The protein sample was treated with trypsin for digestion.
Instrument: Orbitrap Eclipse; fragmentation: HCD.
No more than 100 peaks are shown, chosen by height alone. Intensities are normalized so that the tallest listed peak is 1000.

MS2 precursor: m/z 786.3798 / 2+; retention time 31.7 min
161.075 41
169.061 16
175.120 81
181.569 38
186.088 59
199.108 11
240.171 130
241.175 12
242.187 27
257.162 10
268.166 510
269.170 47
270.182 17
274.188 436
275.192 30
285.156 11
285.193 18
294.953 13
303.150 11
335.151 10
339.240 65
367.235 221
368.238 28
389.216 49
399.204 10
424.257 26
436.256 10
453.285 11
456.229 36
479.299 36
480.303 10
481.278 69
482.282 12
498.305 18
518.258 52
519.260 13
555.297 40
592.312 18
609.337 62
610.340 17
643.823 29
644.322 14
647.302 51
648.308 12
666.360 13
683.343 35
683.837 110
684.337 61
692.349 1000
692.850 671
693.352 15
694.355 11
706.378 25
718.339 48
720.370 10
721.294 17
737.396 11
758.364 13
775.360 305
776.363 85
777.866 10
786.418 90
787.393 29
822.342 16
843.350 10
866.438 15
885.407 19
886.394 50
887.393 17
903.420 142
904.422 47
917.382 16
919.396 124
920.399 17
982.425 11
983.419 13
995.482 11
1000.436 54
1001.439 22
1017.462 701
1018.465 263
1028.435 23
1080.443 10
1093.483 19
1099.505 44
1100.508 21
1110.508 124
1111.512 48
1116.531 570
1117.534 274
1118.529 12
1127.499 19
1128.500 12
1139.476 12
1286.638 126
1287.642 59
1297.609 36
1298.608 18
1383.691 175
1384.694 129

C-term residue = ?
Arginine (R)

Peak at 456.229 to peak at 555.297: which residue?
Difference 99.068, in line with valine (V) (residue mass 99.068).

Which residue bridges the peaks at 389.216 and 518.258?
The residue mass of glutamate (E) is 129.043, which matches the gap of 129.042.

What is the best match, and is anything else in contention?
GMPK[+42.0106]VNQGAEEDVR - firm, 99%

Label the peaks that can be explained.
a2 161.08; y1 175.12; internal QG 186.09; internal PK[+42.0106]-CO 240.17; internal PK[+42.0106]-CO M+1 241.18; internal K[+42.0106]V-CO 242.19; y2-NH3 257.16; internal PK[+42.0106] 268.17; internal PK[+42.0106] M+1 269.17; internal K[+42.0106]V 270.18; y2 274.19; y2 M+1 275.19; internal PK[+42.0106]V 367.24; internal PK[+42.0106]V M+1 368.24; y3 389.22; b7 2+ 399.20; b4 456.23; internal PK[+42.0106]VN 481.28; internal PK[+42.0106]VN M+1 482.28; y4 518.26; y4 M+1 519.26; b5 555.30; internal PK[+42.0106]VNQ 609.34; internal PK[+42.0106]VNQ M+1 610.34; y11 2+ 643.82; y11 2+ M+1 644.32; y5 647.30; y5 M+1 648.31; internal PK[+42.0106]VNQG 666.36; y12-H2O 2+ 683.34; y12-NH3 2+ 683.84; y12-NH3 2+ M+1 684.34; y12 2+ 692.35; y12 2+ M+1 692.85; y12 2+ M+2 693.35; y6 718.34; y7 775.36; y7 M+1 776.36; parent-NH3 2+ 777.87; y8-H2O 885.41; y8-NH3 886.39; y8-NH3 M+1 887.39; y8 903.42; y8 M+1 904.42; y9-NH3 1000.44; y9-NH3 M+1 1001.44; y9 1017.46; y9 M+1 1018.47; y10-NH3 1099.51; y10-NH3 M+1 1100.51; y10 1116.53; y10 M+1 1117.53; y10 M+2 1118.53; y11 1286.64; y11 M+1 1287.64; y12 1383.69; y12 M+1 1384.69

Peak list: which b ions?
b4, b5 and b7.

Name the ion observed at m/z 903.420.
The peak at m/z 903.420 comes from y8, that is, the last 8 residues (QGAEEDVR), charge 1+.

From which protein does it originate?
Phospho-2-dehydro-3-deoxyheptonate aldolase, tyrosine-inhibited (ARO4, P32449), residues 11 to 24.